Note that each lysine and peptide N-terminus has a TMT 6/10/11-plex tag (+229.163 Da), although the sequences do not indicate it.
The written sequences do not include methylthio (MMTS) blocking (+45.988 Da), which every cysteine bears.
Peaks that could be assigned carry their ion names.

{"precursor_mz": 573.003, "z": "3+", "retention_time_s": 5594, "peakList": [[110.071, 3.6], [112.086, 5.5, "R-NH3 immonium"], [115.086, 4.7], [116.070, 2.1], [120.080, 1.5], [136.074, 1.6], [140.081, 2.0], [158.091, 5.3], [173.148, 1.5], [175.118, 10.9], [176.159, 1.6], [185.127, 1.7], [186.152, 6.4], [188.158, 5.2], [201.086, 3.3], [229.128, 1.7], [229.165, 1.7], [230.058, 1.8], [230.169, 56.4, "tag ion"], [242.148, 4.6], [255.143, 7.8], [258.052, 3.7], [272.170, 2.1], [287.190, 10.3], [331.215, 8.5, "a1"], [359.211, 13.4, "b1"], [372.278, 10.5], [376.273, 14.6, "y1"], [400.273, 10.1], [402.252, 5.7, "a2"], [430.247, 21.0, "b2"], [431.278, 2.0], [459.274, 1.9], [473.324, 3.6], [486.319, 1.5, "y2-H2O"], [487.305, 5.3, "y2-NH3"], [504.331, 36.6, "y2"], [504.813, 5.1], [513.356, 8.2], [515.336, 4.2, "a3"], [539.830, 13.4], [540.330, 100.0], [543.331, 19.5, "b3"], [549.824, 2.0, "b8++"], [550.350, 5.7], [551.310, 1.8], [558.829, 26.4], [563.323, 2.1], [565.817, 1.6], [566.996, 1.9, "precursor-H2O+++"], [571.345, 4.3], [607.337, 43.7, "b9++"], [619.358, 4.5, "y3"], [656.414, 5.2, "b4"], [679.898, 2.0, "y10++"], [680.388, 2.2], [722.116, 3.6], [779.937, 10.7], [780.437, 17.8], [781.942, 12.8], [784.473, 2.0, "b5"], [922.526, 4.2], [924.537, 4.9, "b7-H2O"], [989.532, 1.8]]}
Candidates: {"EALLQASRDQK": 0.99}
Modified residues: only the fixed ones | Calculated monoisotopic mass: 1715.9936 Da | Matched intensity: 44% | Order not fixed by the main ion series: A6-R8

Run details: Species listed for the study: Mus musculus and Rattus norvegicus. For digestion, trypsin was used. Measurements were performed with Q Exactive HF as the instrument.